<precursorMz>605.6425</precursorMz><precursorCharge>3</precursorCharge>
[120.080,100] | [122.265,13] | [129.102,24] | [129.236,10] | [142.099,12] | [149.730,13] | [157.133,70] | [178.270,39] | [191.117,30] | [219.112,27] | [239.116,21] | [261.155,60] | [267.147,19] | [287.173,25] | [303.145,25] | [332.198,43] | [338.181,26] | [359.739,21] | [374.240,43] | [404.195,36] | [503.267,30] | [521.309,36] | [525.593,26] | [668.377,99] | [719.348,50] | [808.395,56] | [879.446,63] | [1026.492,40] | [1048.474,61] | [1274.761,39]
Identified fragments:
m/z 261.16: y2 +NK
m/z 374.24: y3 +I
m/z 521.31: y4 +F
m/z 668.38: y5 +F
m/z 338.18: b3 +LSH
m/z 719.35: b6 +FSF
m/z 1048.47: b9 +VDD
m/z 129.10: y1-H2O
m/z 120.08: immonium F
Rank 1: LSHFSFVDDVFFINK (secure)
Precursor error: +1.0 ppm; Bond coverage: 7 of 14; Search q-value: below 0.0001; Precursor neutral mass: 1813.906 Da

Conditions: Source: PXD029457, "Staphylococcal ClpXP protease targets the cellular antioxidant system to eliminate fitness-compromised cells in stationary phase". Derived from Staphylococcus aureus. Digestion protease: trypsin. MS used: Orbitrap Fusion Lumos.